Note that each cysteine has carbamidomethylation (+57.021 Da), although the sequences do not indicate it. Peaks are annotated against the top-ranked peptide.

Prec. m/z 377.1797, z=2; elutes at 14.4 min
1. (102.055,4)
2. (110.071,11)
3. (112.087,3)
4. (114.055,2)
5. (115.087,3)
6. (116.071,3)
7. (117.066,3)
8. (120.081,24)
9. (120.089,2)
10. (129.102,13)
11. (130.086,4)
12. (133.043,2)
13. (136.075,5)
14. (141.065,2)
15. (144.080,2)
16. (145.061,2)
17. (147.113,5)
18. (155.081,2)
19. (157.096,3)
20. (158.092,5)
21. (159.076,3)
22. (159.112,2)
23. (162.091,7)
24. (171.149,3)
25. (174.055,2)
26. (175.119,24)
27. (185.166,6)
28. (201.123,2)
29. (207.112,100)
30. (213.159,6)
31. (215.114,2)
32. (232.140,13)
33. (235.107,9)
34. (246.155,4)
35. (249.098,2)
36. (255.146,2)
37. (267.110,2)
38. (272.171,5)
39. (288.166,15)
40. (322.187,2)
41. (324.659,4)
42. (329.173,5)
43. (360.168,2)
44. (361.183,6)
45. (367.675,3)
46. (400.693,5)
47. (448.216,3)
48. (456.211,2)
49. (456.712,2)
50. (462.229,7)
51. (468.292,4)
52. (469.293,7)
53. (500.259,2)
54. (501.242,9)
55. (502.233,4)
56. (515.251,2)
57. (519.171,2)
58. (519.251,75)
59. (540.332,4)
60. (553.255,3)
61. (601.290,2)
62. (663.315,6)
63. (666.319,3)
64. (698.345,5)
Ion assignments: y1 +R 175.119; y2 +G 232.140; y3 +E 361.183; y4 +T 462.229; y5 +G 519.251; y6 +F 666.319; b2 +SF 235.107; y1-17 158.092; y2-17 215.114; y5-18 501.242; y6-18^2+ 324.659; a2 207.112; internal GT-18 141.065; internal GT 159.076; E immonium 102.055; R-17 immonium 112.087; F immonium 120.081
Best hit: SFGTEGR
Est. probability: 99%
Molecular formula: C31H48N10O12; Theoretical neutral mass: 752.3453 Da; Precursor error: -0.6 ppm; Intensity explained: 61%; Cleavages seen: 6 of 6; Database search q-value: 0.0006; Measured neutral mass: 752.345 Da

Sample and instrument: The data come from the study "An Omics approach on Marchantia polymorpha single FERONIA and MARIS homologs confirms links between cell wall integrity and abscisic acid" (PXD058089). Species of origin: Marchantia polymorpha. Recorded for this sample: run type: fraction series; material: thallus with rhizoids; pooled conditions: Tak-1, Tak-2, Mpfer-1, Mpmri-1; extract: strong cation exchange fractionation; fraction: SCX fraction 8. Digestion protease: trypsin. Instrument: Q Exactive Plus, HCD.